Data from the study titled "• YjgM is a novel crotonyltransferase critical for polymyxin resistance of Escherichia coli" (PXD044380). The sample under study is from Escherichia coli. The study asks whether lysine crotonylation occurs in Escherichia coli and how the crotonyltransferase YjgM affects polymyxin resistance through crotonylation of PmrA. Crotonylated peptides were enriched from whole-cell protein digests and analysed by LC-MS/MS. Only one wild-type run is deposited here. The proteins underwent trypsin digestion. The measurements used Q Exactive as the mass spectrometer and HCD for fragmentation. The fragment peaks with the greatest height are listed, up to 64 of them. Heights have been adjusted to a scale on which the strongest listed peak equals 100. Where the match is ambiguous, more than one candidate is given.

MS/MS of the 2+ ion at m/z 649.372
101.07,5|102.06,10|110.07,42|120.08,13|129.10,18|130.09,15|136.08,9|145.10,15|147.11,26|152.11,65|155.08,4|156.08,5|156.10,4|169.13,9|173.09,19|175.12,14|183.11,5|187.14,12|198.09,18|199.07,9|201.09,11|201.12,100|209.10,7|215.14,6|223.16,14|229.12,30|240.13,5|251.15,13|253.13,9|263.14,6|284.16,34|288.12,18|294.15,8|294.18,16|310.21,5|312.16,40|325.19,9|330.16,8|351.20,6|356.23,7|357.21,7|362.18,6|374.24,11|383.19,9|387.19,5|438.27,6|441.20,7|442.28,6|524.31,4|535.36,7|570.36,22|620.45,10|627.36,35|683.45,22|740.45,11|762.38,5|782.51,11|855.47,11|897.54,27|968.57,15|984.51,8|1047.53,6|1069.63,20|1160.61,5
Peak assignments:
147.11: y1
374.24: y3
570.36: y4
683.45: y5
782.51: y6
897.54: y7
968.57: y8
1069.63: y9
229.12: b2
330.16: b3
129.10: y1-H2O
130.09: y1-NH3
356.23: y3-H2O
357.21: y3-NH3
312.16: b3-H2O
383.19: b4-H2O
201.12: a2
288.12: int TAD
387.19: int TADV
438.27: int LK(+68.03)Q
524.31: int DVLK(+68.03)
101.07: imm(Q)
Putative peptide: DITADVLK(+68.03)QVK
Confidence in the match: very high, 99%
Molecular formula: C58H100N14O19; Bonds covered: 8 of 10; From protein: Chaperone protein Skp (skp, P0AEU9); Residues: 151-161; Neutral mass: 1296.729 Da; Order not shown by the fragments: D1-I2, Q9-V10